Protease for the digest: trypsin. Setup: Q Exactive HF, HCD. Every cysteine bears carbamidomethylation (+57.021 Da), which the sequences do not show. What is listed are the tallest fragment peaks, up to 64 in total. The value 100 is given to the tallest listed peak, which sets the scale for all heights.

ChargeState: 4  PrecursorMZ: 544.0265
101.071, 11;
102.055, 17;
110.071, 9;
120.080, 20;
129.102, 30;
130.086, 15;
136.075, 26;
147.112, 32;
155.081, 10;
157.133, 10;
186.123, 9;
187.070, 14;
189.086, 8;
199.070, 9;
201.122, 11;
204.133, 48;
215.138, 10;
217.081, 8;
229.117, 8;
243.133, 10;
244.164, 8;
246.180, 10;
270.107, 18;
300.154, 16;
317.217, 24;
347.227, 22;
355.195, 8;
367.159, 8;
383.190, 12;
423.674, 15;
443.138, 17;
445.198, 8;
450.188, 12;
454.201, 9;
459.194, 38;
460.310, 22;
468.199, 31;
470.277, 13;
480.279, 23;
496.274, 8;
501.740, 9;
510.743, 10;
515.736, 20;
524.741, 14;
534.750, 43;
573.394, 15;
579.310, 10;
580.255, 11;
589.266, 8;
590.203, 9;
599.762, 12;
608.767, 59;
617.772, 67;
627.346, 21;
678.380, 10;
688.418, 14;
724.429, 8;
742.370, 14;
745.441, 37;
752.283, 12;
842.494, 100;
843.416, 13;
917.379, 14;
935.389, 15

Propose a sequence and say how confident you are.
{"ESNTGHHTALEGPPGDILTVK": 0.99}

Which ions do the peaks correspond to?
* 102.055 = a(1)+
* 110.071 = immonium H
* 129.102 = y(1)-H2O+
* 130.086 = y(1)-NH3+
* 147.112 = y(1)+
* 155.081 = GP internal
* 187.070 = EG internal
* 189.086 = a(2)+
* 199.070 = b(2)-H2O+
* 201.122 = TV internal
* 215.138 = LT internal
* 217.081 = b(2)+
* 229.117 = DI internal
* 243.133 = LE internal
* 246.180 = y(2)+
* 270.107 = PGD internal
* 300.154 = LEG internal
* 347.227 = y(3)+
* 367.159 = PPGD internal
* 383.190 = PGDI internal
* 423.674 = b(8)-H2O++
* 459.194 = b(9)-H2O++
* 460.310 = y(4)+
* 468.199 = b(9)++
* 470.277 = y(9)++
* 496.274 = PGDIL internal
* 515.736 = b(10)-H2O++
* 524.741 = b(10)++
* 573.394 = y(5)+
* 580.255 = b(11)-H2O++
* 589.266 = b(11)++
* 608.767 = b(12)-H2O++
* 617.772 = b(12)++
* 688.418 = y(6)+
* 745.441 = y(7)+
* 842.494 = y(8)+
* 917.379 = b(9)-H2O+
* 935.389 = b(9)+